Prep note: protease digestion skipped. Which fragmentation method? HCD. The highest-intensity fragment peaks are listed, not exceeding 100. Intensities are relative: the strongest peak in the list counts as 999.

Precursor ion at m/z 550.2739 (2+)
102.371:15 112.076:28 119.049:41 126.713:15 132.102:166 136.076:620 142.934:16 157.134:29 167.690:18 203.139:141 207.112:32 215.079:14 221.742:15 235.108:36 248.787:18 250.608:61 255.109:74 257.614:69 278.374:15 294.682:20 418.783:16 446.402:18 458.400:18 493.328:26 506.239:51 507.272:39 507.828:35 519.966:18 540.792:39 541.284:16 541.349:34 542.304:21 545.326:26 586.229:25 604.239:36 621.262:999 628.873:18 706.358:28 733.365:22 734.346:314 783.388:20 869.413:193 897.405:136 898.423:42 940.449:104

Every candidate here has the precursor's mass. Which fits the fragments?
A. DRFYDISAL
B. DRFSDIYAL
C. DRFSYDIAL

B - DRFSDIYAL. b and y ions matched in the spectrum: 3 for A, 6 for B and 4 for C.

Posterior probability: 99%
Matched peaks: 621.262 -> b5; 136.076 -> immonium Y; 734.346 -> b6; 869.413 -> a7; 132.102 -> y1; 203.139 -> y2; 897.405 -> b7; 255.109 -> b2-17; 506.239 -> b4; 604.239 -> b5-17; 235.108 -> FS internal; 207.112 -> FS-28 internal